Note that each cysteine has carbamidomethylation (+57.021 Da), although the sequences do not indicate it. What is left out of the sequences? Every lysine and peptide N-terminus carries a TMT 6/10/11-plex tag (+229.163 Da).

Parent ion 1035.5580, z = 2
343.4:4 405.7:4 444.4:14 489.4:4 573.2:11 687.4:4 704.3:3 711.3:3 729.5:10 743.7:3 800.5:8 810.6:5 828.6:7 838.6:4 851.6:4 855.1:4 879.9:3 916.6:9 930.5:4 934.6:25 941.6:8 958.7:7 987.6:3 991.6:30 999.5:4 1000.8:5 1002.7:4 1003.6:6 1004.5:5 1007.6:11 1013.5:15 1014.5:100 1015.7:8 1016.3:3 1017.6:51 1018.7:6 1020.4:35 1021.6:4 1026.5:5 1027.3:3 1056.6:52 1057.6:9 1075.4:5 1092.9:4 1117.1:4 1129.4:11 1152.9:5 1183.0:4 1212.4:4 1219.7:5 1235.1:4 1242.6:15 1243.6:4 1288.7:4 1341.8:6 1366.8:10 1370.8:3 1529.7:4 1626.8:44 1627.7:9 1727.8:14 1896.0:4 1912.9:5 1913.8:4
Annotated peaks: 489.4: y4; 704.3: y7 +GTG; 1014.5: y9 +YF; 1129.4: y10 +D; 1242.6: y11 +L; 1341.8: y12 +V; 1529.7: y14 +TS; 1626.8: y15 +P; 1727.8: y16 +T; 444.4: b2 +LT; 729.5: b5 +PTS; 828.6: b6 +V; 941.6: b7 +L; 1056.6: b8 +D; 1219.7: b9 +Y; 1366.8: b10 +F; 1896.0: b16; 687.4: y7-NH3; 711.3: b5-H2O; 800.5: a6; 1026.5: p-H2O++; 1015.7: y9 13C; 1057.6: b8 13C; 1243.6: y11 13C; 1627.7: y15 13C
Proposed peptides:
1. LTPTSVLDYFGTGSVQR	very high
PTMs: only the fixed ones | Matched intensity: 53% | Backbone bonds with an ion: 11 of 16 | Observed mass: 2069.101 Da | Order taken from the database: T4-S5, G11-G13, S14-Q16

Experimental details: Sample source (organism): Homo sapiens. The sample: fraction: 5. Peptides were generated by digestion with trypsin. Note that the data were acquired on Orbitrap Fusion Lumos with CID fragmentation. MS2 resolution: low (0.5 m/z tolerance).